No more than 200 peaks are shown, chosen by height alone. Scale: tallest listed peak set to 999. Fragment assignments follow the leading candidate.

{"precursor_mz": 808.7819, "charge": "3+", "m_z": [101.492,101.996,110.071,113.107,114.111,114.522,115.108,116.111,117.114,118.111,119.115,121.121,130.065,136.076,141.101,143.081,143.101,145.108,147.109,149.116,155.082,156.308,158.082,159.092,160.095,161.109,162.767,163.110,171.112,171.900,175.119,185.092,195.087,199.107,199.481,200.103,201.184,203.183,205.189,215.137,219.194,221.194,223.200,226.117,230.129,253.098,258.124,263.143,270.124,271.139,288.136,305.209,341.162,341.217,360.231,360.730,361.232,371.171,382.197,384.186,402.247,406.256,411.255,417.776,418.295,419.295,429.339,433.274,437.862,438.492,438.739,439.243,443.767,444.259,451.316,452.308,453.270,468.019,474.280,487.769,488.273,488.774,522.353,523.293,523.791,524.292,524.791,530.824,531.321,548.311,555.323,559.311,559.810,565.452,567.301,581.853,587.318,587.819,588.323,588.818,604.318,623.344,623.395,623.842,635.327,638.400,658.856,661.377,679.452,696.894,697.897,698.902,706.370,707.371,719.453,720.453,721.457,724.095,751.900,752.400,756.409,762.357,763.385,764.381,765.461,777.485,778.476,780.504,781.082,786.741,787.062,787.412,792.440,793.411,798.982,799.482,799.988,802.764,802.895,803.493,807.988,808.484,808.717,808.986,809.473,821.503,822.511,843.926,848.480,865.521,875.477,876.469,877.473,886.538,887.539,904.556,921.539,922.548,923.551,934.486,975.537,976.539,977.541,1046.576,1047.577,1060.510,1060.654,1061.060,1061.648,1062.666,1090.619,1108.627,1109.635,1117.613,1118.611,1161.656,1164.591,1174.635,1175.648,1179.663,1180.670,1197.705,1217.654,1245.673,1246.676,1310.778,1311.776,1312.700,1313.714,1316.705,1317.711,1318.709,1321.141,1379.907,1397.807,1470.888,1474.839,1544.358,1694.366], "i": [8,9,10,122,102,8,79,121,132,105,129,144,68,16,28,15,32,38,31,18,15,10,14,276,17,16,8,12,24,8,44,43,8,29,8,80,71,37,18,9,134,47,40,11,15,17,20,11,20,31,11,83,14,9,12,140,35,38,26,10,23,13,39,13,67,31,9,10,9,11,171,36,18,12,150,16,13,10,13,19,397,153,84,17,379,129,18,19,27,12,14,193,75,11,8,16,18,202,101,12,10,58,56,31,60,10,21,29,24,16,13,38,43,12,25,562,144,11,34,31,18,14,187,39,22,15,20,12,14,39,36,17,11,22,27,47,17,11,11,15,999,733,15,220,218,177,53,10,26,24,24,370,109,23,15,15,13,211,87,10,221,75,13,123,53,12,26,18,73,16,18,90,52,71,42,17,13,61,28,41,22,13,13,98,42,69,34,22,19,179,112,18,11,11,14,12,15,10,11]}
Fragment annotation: 113.107: reporter; 114.111: reporter; 115.108: reporter; 116.111: reporter; 117.114: reporter; 118.111: reporter; 119.115: reporter; 121.121: reporter; 143.081: AA internal; 159.092: imm. W; 160.095: imm. W M+1; 171.112: GL internal; 199.107: TP internal; 200.103: AAG internal; 230.129: AW-CO internal; 258.124: AW internal; 271.139: AAGA internal; 305.209: cleaved tag; 341.217: AGLV internal; 360.730: y4²⁺; 361.232: y4²⁺ M+1; 402.247: y5-H2O²⁺; 406.256: b1; 411.255: y5²⁺; 451.316: y1; 522.353: y2; 623.395: y3; 635.327: b3; 706.370: b4; 707.371: b4 M+1; 720.453: y4; 721.457: y4 M+1; 763.385: b5; 803.493: y5-H2O; 821.503: y5; 822.511: y5 M+1; 848.480: a6; 876.469: b6; 877.473: b6 M+1; 922.548: y6; 923.551: y6 M+1; 975.537: b7; 976.539: b7 M+1; 977.541: b7 M+2; 1046.576: b8; 1047.577: b8 M+1; 1090.619: y7-H2O; 1108.627: y7; 1109.635: y7 M+1; 1117.613: b9; 1118.611: b9 M+1; 1161.656: y8-H2O; 1174.635: b10; 1175.648: b10 M+1; 1179.663: y8; 1180.670: y8 M+1; 1245.673: b11; 1246.676: b11 M+1; 1316.705: b12; 1317.711: b12 M+1; 1318.709: b12 M+2
Sequences that fit:
1) [iTRAQ8plex]-TNDAGLVAAGAAWTTPTAK[iTRAQ8plex] | near certain, 99%
Chemical formula: C93[13C]14H174N28[15N]2O33
Monoisotopic mass: 2423.3270 Da
Explained intensity: 45%
Bonds covered: 17 of 18
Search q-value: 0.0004
Protein match: LsmAD domain-containing protein (PHATRDRAFT_44892, B7FW14)
Neutral mass: 2423.324 Da

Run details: Species: Phaeodactylum tricornutum. Conditions of this sample: material: cells. The enzyme used for digestion was trypsin. The instrument in this experiment was LTQ Orbitrap Velos.